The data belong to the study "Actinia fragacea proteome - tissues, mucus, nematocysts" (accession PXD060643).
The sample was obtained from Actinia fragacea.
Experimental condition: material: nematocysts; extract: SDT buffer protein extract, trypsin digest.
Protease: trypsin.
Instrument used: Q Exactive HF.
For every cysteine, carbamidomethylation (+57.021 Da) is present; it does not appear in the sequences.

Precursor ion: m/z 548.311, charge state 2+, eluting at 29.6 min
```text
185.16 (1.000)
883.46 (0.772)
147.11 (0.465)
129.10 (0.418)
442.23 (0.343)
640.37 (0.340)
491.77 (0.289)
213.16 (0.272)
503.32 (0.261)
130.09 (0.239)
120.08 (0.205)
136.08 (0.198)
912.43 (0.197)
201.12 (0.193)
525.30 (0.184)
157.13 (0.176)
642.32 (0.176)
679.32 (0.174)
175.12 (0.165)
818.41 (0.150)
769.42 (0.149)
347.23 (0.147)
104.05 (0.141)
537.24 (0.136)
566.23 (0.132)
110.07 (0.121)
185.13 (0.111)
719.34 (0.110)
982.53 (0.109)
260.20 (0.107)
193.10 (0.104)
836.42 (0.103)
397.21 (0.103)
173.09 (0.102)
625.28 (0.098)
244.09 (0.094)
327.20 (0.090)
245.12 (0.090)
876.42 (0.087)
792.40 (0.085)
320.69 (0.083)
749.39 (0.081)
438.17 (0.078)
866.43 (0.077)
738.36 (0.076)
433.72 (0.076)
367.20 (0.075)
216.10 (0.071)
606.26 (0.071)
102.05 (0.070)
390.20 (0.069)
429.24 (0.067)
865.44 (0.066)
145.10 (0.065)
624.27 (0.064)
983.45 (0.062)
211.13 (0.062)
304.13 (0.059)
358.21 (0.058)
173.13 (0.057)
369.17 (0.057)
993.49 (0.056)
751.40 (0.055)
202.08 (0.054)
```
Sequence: LVNEHGVSIK - near certain, 99%
PTMs: none; Chemical formula: C48H82N14O15; Calculated monoisotopic mass: 1094.6084 Da; Explained intensity: 63%; Cleavages seen: 8 of 9; Cleavage: one end was not made by the enzyme
Fragment annotation: 147.11 = y1 +K, 260.20 = y2 +I, 347.23 = y3 +S, 503.32 = y5 +GV, 640.37 = y6 +H, 320.69 = y6^2, 769.42 = y7 +E, 883.46 = y8 +N, 442.23 = y8^2, 982.53 = y9 +V, 491.77 = y9^2, 213.16 = b2 +LV, 327.20 = b3 +N, 749.39 = b7, 836.42 = b8 +S, 129.10 = y1-18, 130.09 = y1-17, 751.40 = y7-18, 866.43 = y8-17, 433.72 = y8-17^2, 818.41 = b8-18, 185.16 = a2, 173.13 = int SI-28, 201.12 = int SI, 216.10 = int NE-28, 244.09 = int NE, 438.17 = int NEHG, 102.05 = Imm-E, 110.07 = Imm-H